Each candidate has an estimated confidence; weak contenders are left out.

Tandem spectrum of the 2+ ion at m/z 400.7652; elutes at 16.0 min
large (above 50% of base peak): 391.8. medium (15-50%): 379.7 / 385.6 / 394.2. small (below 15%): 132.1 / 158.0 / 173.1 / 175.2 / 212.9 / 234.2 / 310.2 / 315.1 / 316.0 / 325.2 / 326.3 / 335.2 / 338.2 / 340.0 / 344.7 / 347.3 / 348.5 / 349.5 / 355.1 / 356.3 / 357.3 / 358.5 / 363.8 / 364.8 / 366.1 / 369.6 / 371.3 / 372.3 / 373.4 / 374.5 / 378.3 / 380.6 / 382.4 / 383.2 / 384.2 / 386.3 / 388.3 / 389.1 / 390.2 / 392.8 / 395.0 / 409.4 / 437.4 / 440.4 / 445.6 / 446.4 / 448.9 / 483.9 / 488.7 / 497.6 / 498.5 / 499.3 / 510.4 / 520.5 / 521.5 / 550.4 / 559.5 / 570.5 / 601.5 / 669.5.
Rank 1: QIIVISK
Confidence in the match: 90%
Modifications: none; Calculated mass: 799.5167 Da; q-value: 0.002; Neutral mass: 799.516 Da
Fragment assignments: 234.2 y(2), 347.3 y(3), 446.4 y(4), 559.5 y(5), 338.2 b(3)-NH3, 437.4 b(4)-NH3, 550.4 b(5)-NH3, 391.8 precursor-H2O(2+)

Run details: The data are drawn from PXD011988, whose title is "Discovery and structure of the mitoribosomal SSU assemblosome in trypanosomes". The sample was obtained from Trypanosoma brucei brucei TREU927. The sample: strain: TREU927; material: affinity-purified mitoribosomal small subunit assembly intermediate. The proteins underwent trypsin digestion. What were the spectra measured on? LTQ Orbitrap Elite. Fragment m/z values are accurate only to about 0.5.